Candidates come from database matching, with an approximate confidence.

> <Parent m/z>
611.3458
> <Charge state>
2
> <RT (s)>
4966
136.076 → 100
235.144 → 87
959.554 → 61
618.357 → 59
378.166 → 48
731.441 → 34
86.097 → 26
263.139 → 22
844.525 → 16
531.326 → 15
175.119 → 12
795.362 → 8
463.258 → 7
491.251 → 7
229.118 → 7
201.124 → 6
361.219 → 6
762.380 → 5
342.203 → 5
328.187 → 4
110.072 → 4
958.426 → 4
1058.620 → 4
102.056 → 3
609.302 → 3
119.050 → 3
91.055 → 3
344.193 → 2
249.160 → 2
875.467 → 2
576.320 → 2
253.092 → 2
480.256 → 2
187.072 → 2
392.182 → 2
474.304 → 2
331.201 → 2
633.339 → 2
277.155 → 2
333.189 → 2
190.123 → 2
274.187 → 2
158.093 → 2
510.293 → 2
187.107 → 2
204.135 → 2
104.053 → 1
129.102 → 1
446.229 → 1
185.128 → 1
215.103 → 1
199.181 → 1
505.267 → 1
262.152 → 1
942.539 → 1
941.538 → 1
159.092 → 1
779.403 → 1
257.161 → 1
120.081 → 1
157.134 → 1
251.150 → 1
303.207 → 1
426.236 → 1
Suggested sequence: YVDLISGISVR
Reliability: 0.99
Modified residues: none | Precursor mass error: +0.5 ppm | Explained intensity: 88% | Bonds covered: 10 of 10 | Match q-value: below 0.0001 | Source protein: DNA-directed RNA polymerase subunit beta' (rpoC, A1B017) | Order not shown by the fragments: none
What each peak is:
86.10	immonium L/I
136.08	immonium Y
158.09	y1-NH3
175.12	y1
187.11	internal SV
201.12	internal IS
215.10	internal VD
229.12	internal DL
235.14	a2
257.16	y2-NH3
263.14	b2
274.19	y2
328.19	internal VDL
342.20	internal DLI
344.19	y3-NH3
361.22	y3
378.17	b3
463.26	a4
474.30	y4
491.25	b4
531.33	y5
618.36	y6
731.44	y7
844.53	y8
941.54	y9-H2O
942.54	y9-H2O M+1
959.55	y9
1058.62	y10

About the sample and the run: Sample: Paracoccus denitrificans PD1222. Proteins were cut into peptides with trypsin. Mass spectrometer used: Q Exactive.